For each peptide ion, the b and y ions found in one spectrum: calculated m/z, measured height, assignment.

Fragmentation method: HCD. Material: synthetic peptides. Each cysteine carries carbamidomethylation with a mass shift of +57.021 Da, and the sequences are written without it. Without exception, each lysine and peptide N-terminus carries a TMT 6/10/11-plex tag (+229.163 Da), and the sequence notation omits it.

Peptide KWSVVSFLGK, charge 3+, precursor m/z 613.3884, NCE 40
294.218   15 (b1 2+)
376.276   73 (y1)
387.257   25 (b2 2+)
430.773   100 (b3 2+)
433.297   85 (y2)
480.308   64 (b4 2+)
529.842   57 (b5 2+)
546.381   53 (y3)
573.358   62 (b6 2+)
587.428   13 (b1)
646.892   11 (b7 2+)
693.450   25 (y4)
703.434   9 (b8 2+)
773.507   9 (b2)
780.482   62 (y5)
860.539   13 (b3)
879.550   26 (y6)
959.608   13 (b4)
1058.676   11 (b5)
1065.651   9 (y8)
1145.708   13 (b6)
1251.730   8 (y9)

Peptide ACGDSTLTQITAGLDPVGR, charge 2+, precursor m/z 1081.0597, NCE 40
175.119   10 (y1)
232.140   4 (y2)
301.207   9 (b1)
331.209   2 (y3)
428.262   100 (y4)
461.238   6 (b2)
518.259   3 (b3)
633.286   18 (b4)
713.394   2 (y7)
720.318   6 (b5)
784.431   2 (y8)
821.366   10 (b6)
885.479   3 (y9)
934.450   9 (b7)
998.563   2 (y10)
1035.498   6 (b8)
1126.621   1 (y11)
1163.556   8 (b9)
1227.669   2 (y12)
1276.641   3 (b10)
1340.753   1 (y13)
1377.688   1 (b11)
1528.833   5 (y15)
1733.858   1 (b15)

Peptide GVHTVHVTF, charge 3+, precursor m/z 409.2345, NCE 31
166.086   52 (y1)
262.163   11 (b3 2+)
267.134   23 (y2)
287.192   16 (b1)
312.687   26 (b4 2+)
362.221   9 (b5 2+)
386.260   42 (b2)
430.751   57 (b6 2+)
480.285   3 (b7 2+)
523.319   18 (b3)
624.367   41 (b4)
723.435   100 (b5)
860.494   3 (b6)

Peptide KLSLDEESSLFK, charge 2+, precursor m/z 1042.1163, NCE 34
376.276   100 (y1)
523.344   50 (y2)
587.428   75 (b1)
700.512   25 (b2)
810.492   25 (y5)
1015.655   75 (b5)
1068.578   50 (y7)

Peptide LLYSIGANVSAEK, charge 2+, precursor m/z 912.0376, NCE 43
343.254   100 (b1)
376.276   43 (y1)
456.338   68 (b2)
505.318   20 (y2)
576.355   16 (y3)
619.402   41 (b3)
663.387   29 (y4)
706.434   42 (b4)
762.456   8 (y5)
819.518   12 (b5)
876.539   20 (b6)
947.576   10 (b7)
1004.557   14 (y8)
1061.619   10 (b8)
1117.641   5 (y9)

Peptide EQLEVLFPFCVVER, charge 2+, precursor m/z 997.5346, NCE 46
175.119   52 (y1)
304.162   7 (y2)
359.213   71 (b1)
403.230   7 (y3)
487.271   75 (b2)
502.298   7 (y4)
600.355   34 (b3)
662.329   5 (y5)
729.398   100 (b4)
809.397   2 (y6)
828.466   49 (b5)
906.450   11 (y7)
941.551   23 (b6)
1053.519   4 (y8)
1088.619   5 (b7)
1166.603   3 (y9)
1265.671   3 (y10)
1394.714   1 (y11)